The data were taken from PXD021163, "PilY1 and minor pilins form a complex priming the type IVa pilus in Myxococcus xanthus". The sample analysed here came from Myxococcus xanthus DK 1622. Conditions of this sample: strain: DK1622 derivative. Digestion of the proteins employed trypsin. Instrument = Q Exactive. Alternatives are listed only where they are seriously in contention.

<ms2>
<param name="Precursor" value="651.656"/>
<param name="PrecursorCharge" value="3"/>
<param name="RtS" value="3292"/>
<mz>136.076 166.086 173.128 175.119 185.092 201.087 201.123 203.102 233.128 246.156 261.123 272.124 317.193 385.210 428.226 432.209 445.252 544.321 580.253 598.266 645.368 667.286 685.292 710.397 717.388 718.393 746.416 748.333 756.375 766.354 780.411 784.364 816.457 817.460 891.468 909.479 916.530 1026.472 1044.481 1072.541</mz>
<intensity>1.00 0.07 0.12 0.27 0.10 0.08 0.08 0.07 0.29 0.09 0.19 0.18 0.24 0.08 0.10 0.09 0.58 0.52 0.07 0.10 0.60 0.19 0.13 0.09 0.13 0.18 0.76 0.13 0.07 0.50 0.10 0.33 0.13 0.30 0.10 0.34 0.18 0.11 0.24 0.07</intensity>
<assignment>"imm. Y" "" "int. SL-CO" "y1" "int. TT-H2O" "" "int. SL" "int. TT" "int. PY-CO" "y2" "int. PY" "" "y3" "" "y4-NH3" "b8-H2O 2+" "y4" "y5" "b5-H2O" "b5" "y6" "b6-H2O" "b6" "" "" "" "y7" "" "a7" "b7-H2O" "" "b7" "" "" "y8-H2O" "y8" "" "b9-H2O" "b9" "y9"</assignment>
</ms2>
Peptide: ESLMHSVPYYTTVQAAR
Estimated confidence: secure
Also possible: none found
Modifications: none | Chemical formula: C86H133N23O27S | Theoretical neutral mass: 1951.9462 Da | Matched intensity: 82% | Bond coverage: 12 of 16 | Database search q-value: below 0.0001 | Protein: Carbamoyl phosphate synthase large chain (carB, Q1D6Y8) | Position in protein: 1033-1049 | Neutral mass: 1951.946 Da | Order not fixed by the main ion series: E1-H5
Looks chimeric with: EAALVVSEGGVLR [z=2] - 201.087 b2, 272.124 b3, 385.210 b4, 717.388 y7, 816.457 y8